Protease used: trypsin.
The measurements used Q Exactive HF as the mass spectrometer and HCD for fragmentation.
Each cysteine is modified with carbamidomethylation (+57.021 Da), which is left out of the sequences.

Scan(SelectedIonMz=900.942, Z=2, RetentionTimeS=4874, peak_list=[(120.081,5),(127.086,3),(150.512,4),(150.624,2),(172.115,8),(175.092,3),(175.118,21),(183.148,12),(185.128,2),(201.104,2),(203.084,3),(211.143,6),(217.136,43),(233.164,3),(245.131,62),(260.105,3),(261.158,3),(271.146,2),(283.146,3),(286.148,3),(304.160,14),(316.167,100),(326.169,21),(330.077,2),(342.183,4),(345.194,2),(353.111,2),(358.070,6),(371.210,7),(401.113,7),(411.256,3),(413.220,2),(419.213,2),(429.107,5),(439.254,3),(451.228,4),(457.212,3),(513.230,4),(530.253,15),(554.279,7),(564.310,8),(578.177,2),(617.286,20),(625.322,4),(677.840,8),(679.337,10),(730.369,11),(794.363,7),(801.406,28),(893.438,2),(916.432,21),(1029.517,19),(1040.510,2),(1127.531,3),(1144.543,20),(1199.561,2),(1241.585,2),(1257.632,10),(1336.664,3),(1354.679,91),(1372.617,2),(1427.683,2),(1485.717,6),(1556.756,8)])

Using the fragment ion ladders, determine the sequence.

Neutral mass 1799.869 Da (precursor m/z 900.942, 2+).

y series, C-terminal residue first, counted from water plus a proton (19.018):
y1 175.118: +156.100 = R
y2 304.160: +129.042 = E
y4 530.253: +226.093 = a gap that fits E + P (order open)
y5 617.286: +87.033 = S
y6 730.369: +113.083 = L/I
y7 801.406: +71.037 = A
y8 916.432: +115.026 = D
y9 1029.517: +113.085 = L/I
y10 1144.543: +115.026 = D
y11 1257.632: +113.089 = L/I
y12 1354.679: +97.047 = P
y13 1485.717: +131.038 = M
y14 1556.756: +71.039 = A
From: last y ion; to: whole peptide (MH+); difference: 244.12 = a gap that fits F + P, or L/I + M (order open)

From the N-terminus, the b series, with one proton (1.007) as its origin:
b2 245.131: +244.124 = a gap that fits F + P, or L/I + M (order open)
b3 316.167: +71.036 = A

These singly charged ions give only part of the sequence: <gap 244.124>AMPLDLDALS<gap 226.093>ER. Each L may be isoleucine.

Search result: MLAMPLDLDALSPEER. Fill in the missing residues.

- ML: calculated 244.125, observed 244.124
- PE: calculated 226.095, observed 226.093
The peptide's calculated mass is 1799.880 Da.

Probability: 0.99
Annotated peaks: 175.118 is y1; 183.148 is PL-CO internal; 185.128 is LA internal; 203.084 is AM internal; 211.143 is PL internal; 217.136 is a2; 245.131 is b2; 286.148 is y2-H2O; 304.160 is y2; 316.167 is b3; 326.169 is PLD internal; 342.183 is MPL internal; 413.220 is LAMP internal; 439.254 is PLDL internal; 457.212 is MPLD internal; 513.230 is y4-NH3; 530.253 is y4; 554.279 is PLDLD internal; 617.286 is y5; 677.840 is y12 2+; 730.369 is y6; 801.406 is y7; 916.432 is y8; 1029.517 is y9; 1144.543 is y10; 1257.632 is y11; 1336.664 is y12-H2O; 1354.679 is y12; 1485.717 is y13; 1556.756 is y14